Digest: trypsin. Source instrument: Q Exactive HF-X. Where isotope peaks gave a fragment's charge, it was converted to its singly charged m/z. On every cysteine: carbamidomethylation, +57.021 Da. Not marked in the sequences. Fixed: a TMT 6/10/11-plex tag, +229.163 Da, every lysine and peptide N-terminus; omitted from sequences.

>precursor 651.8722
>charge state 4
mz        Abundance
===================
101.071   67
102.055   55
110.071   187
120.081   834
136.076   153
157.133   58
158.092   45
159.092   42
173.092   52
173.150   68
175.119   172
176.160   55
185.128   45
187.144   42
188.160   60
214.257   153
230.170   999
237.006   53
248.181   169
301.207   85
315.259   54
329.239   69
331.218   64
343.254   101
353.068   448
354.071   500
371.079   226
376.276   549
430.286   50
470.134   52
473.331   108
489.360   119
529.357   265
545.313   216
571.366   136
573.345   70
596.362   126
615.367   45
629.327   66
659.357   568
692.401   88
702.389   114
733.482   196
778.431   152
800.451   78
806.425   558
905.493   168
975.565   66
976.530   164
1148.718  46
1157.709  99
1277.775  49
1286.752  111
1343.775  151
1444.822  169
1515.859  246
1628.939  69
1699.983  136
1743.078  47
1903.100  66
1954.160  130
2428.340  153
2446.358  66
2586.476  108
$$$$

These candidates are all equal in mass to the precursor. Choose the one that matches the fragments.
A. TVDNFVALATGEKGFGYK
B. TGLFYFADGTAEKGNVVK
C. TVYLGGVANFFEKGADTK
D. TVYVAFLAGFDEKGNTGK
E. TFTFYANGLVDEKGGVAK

(A)

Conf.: 99%
Peak labels:
376.276: y1
596.362: y3
800.451: y5
1157.709: y6
1286.752: y7
1343.775: y8
1444.822: y9
1515.859: y10
1628.939: y11
1699.983: y12
331.218: b1
430.286: b2
545.313: b3
659.357: b4
806.425: b5
905.493: b6
976.530: b7
778.431: a5
157.133: int(AL-CO)
173.092: int(AT)
185.128: int(AL)
102.055: E immonium
120.081: F immonium
136.076: Y immonium
230.170: tag ion